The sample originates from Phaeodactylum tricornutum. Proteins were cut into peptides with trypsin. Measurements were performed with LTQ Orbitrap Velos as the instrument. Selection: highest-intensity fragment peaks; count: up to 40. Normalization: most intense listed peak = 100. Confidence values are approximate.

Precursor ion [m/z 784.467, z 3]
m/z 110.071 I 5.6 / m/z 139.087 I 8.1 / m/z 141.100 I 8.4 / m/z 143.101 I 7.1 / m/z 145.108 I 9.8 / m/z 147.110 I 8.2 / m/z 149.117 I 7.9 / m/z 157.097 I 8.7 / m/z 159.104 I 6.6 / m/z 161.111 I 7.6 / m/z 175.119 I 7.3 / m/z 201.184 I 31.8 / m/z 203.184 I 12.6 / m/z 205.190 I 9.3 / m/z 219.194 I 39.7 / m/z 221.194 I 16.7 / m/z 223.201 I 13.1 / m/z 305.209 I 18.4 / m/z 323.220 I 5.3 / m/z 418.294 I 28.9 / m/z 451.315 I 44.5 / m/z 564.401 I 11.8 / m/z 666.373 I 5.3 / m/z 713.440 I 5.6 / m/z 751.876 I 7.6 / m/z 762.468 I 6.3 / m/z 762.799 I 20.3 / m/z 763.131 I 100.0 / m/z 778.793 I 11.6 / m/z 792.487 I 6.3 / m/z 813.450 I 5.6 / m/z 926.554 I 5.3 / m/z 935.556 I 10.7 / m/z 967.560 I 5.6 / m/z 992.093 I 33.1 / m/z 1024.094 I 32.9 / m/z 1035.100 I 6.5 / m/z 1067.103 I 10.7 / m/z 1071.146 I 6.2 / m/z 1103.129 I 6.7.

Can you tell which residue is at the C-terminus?
The residue is lysine (K).

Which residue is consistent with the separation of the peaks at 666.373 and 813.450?
A residue mass of 147.068, that of phenylalanine (F), matches the observed gap of 147.077.

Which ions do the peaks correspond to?
418.294 [b1], 451.315 [y1], 564.401 [y2], 666.373 [b3], 713.440 [y7^2+], 763.131 [precursor-64^3+], 778.793 [precursor-17^3+], 792.487 [y4], 813.450 [b4], 935.556 [y11-64^2+], 967.560 [y11^2+]

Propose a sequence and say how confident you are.
[+304.2054]-LTM[+15.9949]FLSNK[+304.2054]NNIK[+304.2054]
Assignment confidence: high, 99%
Other possibilities: none close

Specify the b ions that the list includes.
b1, b3 and b4.

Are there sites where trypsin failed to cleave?
No cut occurred after K8, so the count is 1.